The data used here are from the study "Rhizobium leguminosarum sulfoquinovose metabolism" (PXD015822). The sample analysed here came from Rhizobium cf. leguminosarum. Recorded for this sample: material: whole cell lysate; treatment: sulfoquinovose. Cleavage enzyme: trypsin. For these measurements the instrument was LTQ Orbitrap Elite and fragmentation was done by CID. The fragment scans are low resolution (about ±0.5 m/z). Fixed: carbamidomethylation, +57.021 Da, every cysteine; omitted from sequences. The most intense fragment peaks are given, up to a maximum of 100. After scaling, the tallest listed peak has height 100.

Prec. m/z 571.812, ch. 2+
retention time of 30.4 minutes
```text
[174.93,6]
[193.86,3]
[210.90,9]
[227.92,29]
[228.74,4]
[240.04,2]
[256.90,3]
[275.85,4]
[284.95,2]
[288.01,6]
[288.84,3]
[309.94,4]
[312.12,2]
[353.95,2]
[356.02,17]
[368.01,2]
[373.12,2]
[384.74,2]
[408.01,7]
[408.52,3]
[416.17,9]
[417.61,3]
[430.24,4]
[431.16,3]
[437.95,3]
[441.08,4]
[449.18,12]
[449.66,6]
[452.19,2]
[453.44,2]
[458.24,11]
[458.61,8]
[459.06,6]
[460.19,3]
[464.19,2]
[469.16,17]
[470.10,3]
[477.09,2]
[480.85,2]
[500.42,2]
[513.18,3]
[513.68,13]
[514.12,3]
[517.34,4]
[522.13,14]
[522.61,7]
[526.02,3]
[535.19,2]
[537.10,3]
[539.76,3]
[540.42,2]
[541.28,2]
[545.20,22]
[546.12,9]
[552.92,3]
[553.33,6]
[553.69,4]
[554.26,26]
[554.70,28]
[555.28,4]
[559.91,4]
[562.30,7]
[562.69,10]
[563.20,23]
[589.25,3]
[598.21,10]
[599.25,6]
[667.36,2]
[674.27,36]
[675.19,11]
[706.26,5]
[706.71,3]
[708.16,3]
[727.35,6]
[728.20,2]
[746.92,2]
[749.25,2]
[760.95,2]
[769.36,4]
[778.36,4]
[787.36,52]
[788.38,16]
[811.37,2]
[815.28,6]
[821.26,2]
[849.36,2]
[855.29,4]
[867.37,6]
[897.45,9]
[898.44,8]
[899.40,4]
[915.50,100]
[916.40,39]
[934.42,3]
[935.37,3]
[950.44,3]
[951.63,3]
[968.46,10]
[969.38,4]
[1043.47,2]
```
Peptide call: VQQLEEQLR (prob. 99%)
Chemical formula: C48H83N15O17; Monoisotopic mass: 1141.6091 Da; Neutral mass: 1141.609 Da; Order not fixed by the main ion series: none
Peak annotations: 210.90 b2-NH3 | 227.92 b2 | 356.02 b3 | 416.17 y3 | 449.18 y7-H2O^2 | 452.19 b4-NH3 | 458.24 y7^2 | 469.16 b4 | 470.10 b4 M+1 | 522.13 y8^2 | 545.20 y4 | 546.12 y4 M+1 | 562.69 precursor-H2O^2 | 598.21 b5 | 674.27 y5 | 675.19 y5 M+1 | 727.35 b6 | 728.20 b6 M+1 | 769.36 y6-H2O | 787.36 y6 | 788.38 y6 M+1 | 855.29 b7 | 897.45 y7-H2O | 915.50 y7 | 916.40 y7 M+1 | 950.44 b8-H2O | 968.46 b8 | 969.38 b8 M+1 | 1043.47 y8